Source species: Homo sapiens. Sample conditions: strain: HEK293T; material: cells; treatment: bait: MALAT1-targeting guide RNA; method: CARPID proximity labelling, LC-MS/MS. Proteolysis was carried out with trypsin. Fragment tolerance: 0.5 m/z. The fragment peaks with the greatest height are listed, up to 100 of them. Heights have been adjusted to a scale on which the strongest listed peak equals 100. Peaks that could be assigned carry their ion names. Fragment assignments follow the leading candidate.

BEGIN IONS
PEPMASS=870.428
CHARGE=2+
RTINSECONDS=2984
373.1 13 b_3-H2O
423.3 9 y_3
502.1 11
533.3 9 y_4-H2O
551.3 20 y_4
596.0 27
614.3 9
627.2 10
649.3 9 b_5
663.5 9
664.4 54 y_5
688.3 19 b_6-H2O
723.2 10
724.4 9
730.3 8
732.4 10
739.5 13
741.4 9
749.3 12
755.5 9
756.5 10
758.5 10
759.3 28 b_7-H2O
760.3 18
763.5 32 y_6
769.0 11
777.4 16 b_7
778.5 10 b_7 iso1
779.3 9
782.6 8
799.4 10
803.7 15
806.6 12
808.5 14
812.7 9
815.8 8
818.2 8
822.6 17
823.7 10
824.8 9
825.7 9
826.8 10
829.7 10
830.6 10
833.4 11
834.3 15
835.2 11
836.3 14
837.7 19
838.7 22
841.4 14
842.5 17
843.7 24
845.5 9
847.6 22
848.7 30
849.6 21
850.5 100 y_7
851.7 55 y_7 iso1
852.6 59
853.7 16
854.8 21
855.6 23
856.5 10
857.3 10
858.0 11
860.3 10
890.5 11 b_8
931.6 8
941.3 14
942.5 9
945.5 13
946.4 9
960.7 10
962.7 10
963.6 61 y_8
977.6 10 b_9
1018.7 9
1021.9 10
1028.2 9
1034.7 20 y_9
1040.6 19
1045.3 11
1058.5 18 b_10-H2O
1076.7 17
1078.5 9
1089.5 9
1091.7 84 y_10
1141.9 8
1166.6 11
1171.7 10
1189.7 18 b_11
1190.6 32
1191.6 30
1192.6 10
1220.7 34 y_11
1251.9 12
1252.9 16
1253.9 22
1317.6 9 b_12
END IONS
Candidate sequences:
- EFNEEGALSVLQQ[+0.9840]FK, probable
PTMs: deamidation on Q13
Chemical formula: C78H118N18O27
Bond coverage: 9 of 14
Species: Homo sapiens
Precursor neutral mass: 1738.841 Da